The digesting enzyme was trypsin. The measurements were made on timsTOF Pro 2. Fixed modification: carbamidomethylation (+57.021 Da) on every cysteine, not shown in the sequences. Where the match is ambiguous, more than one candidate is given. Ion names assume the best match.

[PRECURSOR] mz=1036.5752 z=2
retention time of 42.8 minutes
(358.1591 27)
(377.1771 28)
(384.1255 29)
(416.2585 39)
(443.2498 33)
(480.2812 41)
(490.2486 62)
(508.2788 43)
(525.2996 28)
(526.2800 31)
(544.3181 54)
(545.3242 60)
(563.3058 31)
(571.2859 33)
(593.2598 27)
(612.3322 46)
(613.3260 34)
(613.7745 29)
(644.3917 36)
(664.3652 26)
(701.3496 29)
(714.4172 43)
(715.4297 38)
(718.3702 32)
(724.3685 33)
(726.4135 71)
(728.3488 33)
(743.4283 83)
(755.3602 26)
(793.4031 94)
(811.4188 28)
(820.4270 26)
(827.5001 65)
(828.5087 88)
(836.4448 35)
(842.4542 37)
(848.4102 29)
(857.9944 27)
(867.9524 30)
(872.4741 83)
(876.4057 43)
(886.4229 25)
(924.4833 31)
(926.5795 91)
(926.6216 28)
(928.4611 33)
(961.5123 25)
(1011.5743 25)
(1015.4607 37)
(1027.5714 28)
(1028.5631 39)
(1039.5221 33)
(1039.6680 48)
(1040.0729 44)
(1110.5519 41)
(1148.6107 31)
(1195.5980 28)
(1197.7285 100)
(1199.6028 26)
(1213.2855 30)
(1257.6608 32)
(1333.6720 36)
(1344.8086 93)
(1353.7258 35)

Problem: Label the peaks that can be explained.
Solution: 1197.7285 [y12], 1344.8086 [y13], 926.5795 [y9], 827.5001 [y8], 544.3181 [y5], 1039.6680 [y10], 714.4172 [y7], 416.2585 [y3], 1015.4607 [b9-H2O], 728.3488 [b6], 1027.5714 [p-H2O 2+], 358.1591 [b3], 857.9944 [y16 2+]

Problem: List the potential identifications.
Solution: LDELQEFSAIVLAVAGLQR
Posterior probability: 99%
Another precursor seems to contribute: QITSISIEPGVEVEVTIADA [z=2] - 490.2486 [y5], 743.4283 [b7], 872.4741 [b8], 1353.7258 [b13]